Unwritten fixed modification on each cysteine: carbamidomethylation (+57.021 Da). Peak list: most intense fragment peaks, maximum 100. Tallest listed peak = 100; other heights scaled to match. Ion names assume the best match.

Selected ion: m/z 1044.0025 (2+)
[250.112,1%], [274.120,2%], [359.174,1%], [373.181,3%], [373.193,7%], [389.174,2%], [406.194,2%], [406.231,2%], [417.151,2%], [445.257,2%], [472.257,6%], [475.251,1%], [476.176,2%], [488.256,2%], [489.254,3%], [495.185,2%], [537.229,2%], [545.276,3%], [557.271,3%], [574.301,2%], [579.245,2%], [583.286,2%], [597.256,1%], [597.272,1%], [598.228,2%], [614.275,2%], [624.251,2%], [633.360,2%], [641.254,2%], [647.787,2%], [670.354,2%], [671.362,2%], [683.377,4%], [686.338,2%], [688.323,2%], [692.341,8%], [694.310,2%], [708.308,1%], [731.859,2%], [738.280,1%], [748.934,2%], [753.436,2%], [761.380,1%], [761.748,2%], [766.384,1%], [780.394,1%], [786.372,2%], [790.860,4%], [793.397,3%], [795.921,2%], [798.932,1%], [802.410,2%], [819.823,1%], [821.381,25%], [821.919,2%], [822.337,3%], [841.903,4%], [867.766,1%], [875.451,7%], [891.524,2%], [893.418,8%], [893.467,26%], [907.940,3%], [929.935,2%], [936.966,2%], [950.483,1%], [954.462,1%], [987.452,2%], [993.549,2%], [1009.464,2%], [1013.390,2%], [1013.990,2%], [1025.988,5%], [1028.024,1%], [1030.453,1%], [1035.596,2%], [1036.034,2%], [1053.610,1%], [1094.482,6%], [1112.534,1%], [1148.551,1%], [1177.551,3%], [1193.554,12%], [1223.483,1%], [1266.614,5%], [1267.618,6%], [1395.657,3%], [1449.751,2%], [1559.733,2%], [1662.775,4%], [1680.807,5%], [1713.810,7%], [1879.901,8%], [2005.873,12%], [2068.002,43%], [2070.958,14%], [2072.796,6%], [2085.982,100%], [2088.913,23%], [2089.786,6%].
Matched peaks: y10 1112.53, y12 1266.61, y13 1395.66, y18++ 987.45, b2 274.12, b3 373.19, b4 472.26, b6 692.34, b7 821.38, y12 iso1 1267.62
First choice: LCVVGYEPGATTCSFNLAK
Probability: 0.90
Modifications: only the fixed ones; Elemental formula: C91H143N23O29S2; Theoretical neutral mass: 2085.9863 Da; Matched intensity: 13%; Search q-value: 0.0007

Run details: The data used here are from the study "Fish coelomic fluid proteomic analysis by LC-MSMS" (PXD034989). The enzyme used for digestion was trypsin. The peptides were measured on timsTOF Pro.